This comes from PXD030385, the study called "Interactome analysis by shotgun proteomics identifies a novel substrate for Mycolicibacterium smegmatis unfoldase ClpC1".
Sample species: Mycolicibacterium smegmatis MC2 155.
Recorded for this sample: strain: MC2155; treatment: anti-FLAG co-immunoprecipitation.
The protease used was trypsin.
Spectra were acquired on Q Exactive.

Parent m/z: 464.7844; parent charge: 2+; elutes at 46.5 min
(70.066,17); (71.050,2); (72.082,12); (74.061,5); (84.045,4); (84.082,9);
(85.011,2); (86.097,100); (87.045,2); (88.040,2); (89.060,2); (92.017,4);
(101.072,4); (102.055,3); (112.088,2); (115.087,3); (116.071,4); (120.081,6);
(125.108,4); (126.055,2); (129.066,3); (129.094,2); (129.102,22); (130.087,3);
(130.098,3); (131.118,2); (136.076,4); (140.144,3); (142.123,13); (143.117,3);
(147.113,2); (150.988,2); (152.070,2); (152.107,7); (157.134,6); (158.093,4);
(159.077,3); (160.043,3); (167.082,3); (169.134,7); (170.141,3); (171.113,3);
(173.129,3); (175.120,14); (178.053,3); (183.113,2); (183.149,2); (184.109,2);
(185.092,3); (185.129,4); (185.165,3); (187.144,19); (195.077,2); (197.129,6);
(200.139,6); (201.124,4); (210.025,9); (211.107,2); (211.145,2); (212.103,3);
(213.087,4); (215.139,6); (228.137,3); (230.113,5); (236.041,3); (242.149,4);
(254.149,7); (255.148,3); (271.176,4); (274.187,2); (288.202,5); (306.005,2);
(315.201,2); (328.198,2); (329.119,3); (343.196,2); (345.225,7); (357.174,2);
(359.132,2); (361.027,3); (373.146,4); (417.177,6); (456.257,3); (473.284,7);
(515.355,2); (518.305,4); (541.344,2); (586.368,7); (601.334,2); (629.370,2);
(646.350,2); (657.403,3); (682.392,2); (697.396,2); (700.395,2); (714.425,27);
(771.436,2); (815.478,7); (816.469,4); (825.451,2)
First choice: LTGALQGLR
Posterior probability: 99%
Other candidates: none in contention
Elemental formula: C40H73N13O12; Precursor mass error: +4.4 ppm; Bonds covered: 8 of 8; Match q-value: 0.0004; Source protein: Signal recognition particle protein (ffh, A0QV32); Location: 9-17; Order taken from the database: none
Interpreted peaks: 74.061 immonium T, 84.045 immonium Q-NH3, 86.097 immonium L/I, 101.072 immonium Q, 112.088 immonium R-NH3, 129.066 int(GA), 143.117 int(GL-CO), 157.134 int(AL-CO), 158.093 y1-NH3, 159.077 int(TG), 171.113 int(GL), 175.120 y1, 185.129 int(AL), 187.144 a2, 197.129 b2-H2O, 212.103 int(TGA-H2O), 215.139 b2, 230.113 int(TGA), 242.149 int(LQ), 254.149 b3-H2O, 271.176 y2-NH3, 288.202 y2, 315.201 a4, 328.198 y3-NH3, 343.196 b4, 345.225 y3, 456.257 y4-NH3, 473.284 y4, 586.368 y5, 657.403 y6, 697.396 y7-NH3, 714.425 y7, 815.478 y8